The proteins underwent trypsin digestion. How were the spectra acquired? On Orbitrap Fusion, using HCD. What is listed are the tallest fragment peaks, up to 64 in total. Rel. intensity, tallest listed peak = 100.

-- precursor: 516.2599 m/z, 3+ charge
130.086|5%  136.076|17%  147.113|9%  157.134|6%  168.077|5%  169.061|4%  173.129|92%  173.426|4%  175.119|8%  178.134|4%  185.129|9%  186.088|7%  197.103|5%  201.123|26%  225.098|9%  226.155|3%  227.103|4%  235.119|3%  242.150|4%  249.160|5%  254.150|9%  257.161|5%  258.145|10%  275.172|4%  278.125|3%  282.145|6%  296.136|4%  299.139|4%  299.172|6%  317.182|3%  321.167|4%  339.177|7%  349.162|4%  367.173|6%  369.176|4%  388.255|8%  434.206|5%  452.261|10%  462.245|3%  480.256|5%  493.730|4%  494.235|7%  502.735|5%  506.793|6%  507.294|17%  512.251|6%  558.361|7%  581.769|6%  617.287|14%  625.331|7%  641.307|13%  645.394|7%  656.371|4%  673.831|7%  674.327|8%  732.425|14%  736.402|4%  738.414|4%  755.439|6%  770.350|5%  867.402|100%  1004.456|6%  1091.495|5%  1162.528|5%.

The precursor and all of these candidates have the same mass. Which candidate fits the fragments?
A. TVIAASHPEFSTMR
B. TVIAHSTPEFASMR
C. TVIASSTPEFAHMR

A
Matched b and y ion counts: 14 for A, 6 for B and 6 for C.

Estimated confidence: firm
Ions assigned: internal IA-CO (157.134) | a2 (173.129) | y1 (175.119) | internal IA (185.129) | internal SH-CO (197.103) | b2 (201.123) | internal SH (225.098) | internal PE (227.103) | internal HP (235.119) | internal ASH-H2O (278.125) | internal ASH (296.136) | internal AASH (367.173) | y7^2+ (434.206) | y8-H2O^2+ (493.730) | y4 (494.235) | y8^2+ (502.735) | y10^2+ (581.769) | y11^2+ (617.287) | y5 (641.307) | y12^2+ (673.831) | y12^2+ iso1 (674.327) | y6 (770.350) | y7 (867.402) | y8 (1004.456) | y9 (1091.495) | y10 (1162.528)